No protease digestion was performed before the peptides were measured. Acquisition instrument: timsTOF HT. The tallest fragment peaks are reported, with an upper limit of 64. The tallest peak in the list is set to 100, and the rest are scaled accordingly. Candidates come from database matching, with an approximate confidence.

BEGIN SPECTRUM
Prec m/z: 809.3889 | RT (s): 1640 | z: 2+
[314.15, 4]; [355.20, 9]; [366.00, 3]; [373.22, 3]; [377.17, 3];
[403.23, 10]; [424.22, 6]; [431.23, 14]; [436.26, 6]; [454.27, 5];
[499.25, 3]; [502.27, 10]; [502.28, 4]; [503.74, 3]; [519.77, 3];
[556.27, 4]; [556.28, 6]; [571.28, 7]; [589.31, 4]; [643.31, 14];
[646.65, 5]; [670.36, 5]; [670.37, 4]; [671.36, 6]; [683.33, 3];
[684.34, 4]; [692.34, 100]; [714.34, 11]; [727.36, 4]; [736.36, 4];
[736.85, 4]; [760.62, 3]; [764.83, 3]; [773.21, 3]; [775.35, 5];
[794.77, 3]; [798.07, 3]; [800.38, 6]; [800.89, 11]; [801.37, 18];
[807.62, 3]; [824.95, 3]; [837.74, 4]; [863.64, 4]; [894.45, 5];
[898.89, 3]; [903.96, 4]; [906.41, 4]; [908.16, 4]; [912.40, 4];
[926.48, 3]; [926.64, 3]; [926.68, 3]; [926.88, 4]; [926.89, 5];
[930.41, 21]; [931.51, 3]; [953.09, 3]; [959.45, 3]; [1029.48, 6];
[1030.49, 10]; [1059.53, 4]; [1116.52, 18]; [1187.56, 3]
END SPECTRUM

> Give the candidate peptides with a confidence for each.
FSPVASVESASGETLH
P(correct): 99%

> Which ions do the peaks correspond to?
y4: 499.25
y5: 556.27
y6: 643.31
y7: 714.34
y8: 801.37
y9: 930.41
y10: 1029.48
y11: 1116.52
y12: 1187.56
y14(2+): 692.34
b4: 431.23
b5: 502.27
y9-H2O: 912.40
y14-H2O(2+): 683.33
b3-H2O: 314.15
b6-H2O: 571.28
b7-H2O: 670.36
a4: 403.23
p-H2O(2+): 800.38
p-NH3(2+): 800.89
int(SPVA): 355.20
int(PVASV): 454.27